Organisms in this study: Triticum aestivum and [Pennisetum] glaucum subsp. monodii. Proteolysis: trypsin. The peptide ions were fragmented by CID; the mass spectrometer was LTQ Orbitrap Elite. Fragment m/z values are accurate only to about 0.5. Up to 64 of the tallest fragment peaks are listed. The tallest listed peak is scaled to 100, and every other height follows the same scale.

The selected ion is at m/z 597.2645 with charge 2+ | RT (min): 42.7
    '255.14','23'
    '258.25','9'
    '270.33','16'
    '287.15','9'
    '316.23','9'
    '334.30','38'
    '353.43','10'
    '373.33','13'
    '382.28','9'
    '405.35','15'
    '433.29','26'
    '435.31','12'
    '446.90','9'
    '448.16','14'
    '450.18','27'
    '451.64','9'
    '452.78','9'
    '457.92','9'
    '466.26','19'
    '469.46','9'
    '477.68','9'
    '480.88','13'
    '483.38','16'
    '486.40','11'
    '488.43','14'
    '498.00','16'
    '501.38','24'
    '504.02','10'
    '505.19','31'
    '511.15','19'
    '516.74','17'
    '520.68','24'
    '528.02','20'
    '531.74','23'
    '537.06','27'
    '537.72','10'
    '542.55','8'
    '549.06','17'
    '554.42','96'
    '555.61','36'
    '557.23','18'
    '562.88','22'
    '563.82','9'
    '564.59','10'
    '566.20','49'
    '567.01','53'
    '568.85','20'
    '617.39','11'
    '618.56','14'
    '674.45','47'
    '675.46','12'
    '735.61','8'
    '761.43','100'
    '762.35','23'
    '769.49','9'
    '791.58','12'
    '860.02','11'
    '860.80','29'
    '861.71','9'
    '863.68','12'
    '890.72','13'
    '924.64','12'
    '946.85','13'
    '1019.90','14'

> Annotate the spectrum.
y6+ = 488.43, y7+ = 617.39, y8+ = 674.45, y9+ = 761.43, b3+ = 334.30, b4+ = 433.29, b3-H2O+ = 316.23, a4+ = 405.35, y8+ M+1 = 675.46, y9+ M+1 = 762.35

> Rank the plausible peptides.
DAM[Oxidation]VSGEGGGAAR
Confidence in the match: near certain

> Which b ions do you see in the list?
b3 and b4.